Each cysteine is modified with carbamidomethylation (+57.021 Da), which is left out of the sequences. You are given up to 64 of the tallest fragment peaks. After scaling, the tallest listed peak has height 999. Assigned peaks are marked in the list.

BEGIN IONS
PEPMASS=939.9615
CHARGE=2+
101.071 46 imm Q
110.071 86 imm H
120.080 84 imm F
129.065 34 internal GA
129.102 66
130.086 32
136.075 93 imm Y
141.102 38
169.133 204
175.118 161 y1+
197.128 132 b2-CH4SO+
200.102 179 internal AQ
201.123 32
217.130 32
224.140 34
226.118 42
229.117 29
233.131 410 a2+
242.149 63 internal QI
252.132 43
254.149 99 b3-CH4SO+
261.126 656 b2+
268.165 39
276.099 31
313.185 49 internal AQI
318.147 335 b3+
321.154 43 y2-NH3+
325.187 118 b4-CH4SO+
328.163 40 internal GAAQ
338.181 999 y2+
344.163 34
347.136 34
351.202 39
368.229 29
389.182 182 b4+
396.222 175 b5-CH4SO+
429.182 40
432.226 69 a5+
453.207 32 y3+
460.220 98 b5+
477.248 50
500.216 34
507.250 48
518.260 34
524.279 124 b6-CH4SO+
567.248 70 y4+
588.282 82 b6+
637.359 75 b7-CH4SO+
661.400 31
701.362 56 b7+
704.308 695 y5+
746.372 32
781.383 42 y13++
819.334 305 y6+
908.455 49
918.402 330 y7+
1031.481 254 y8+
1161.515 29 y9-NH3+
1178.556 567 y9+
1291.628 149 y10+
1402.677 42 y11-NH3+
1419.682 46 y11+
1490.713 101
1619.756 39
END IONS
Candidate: M(ox)LGAAQIFIVDHNDYR [99%]
Chemical formula: C83H127N23O25S | Theoretical neutral mass: 1877.9094 Da | Precursor mass error: -0.5 ppm | Order not shown by the fragments: M1-L2

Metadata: Digest: trypsin. Instrument: Q Exactive. Fragments with a clear isotope pattern were recalculated as singly charged ions.